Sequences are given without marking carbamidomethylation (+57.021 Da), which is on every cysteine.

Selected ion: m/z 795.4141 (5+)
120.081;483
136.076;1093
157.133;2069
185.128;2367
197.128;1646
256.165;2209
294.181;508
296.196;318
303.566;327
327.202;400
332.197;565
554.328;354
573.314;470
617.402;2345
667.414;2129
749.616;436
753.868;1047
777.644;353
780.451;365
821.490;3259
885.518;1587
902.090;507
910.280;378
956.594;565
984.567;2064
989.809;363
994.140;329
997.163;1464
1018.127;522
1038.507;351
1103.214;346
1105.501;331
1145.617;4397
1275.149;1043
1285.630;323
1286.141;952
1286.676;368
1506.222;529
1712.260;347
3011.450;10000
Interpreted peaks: 3011.450 [y27]; 821.490 [y7]; 185.128 [b2]; 617.402 [y5]; 256.165 [b3]; 667.414 [b8]; 157.133 [a2]; 197.128 [internal-VP]; 997.163 [b30 3+]; 136.076 [Y immonium]; 1286.141 [y22 2+ 13C]; 1506.222 [y27 2+]; 294.181 [y2]; 120.081 [F immonium]; 327.202 [internal-AIAA]; 1286.676 [y11]; 1285.630 [y22 2+]; 296.196 [internal-VPV]
Interpretation: AIAIAAGVPVVPGTDAPITSLHEAHEFSNTYGFPIIFK and a sodium ion in place of a proton (+21.982 Da), position not fixed by the fragments
Probability correct: 40%
Other possibilities: none found
Neutral mass: 3972.034 Da

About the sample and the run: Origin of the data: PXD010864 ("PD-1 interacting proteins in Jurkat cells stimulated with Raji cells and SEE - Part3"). This sample is of Homo sapiens origin. Sample details: strain: Jurkat T cells with Raji B cells; material: cell lysate; extract: Strep-Tactin affinity purification of PD-1 complexes. Proteins were proteolysed with trypsin. The measurements were made on Orbitrap Fusion Lumos. Peaks come from MaxQuant's processed lists, in which most multiply charged fragments are given as 1+.